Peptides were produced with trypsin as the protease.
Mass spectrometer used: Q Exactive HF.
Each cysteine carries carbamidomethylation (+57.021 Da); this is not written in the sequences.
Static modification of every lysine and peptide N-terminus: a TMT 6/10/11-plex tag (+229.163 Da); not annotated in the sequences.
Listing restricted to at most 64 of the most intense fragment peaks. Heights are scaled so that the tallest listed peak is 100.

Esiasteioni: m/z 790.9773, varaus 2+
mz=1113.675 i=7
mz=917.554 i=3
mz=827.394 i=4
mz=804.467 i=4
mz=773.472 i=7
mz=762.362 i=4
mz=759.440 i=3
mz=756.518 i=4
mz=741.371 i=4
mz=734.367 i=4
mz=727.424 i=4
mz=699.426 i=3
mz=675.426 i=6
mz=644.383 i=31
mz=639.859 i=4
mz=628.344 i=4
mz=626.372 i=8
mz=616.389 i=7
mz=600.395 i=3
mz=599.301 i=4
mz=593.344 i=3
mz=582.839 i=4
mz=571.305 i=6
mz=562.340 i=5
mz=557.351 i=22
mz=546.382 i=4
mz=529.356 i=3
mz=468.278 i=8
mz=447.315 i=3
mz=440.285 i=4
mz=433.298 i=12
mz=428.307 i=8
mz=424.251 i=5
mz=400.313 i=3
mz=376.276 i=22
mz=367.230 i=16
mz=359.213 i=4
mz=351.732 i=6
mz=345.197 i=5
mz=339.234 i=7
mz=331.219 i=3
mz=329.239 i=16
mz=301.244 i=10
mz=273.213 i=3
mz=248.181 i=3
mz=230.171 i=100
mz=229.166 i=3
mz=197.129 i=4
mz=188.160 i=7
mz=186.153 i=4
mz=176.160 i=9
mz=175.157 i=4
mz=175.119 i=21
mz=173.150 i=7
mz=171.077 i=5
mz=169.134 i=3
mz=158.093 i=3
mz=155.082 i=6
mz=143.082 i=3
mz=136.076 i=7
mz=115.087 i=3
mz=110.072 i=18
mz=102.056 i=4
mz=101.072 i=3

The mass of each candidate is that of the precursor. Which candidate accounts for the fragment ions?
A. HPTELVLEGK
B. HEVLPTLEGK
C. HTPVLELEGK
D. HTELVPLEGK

Option C: HTPVLELEGK. Counting the matched b and y ions gives 5 for A, 5 for B, 9 for C and 7 for D.

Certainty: 0.99
Assigned peaks: 230.171 (tag ion); 376.276 (y1); 110.072 (immonium H); 367.230 (b1); 433.298 (y2); 468.278 (b2); 339.234 (a1); 1113.675 (y8); 675.426 (y4); 562.340 (y3); 440.285 (a2); 102.056 (immonium E); 804.467 (y5); 917.554 (y6)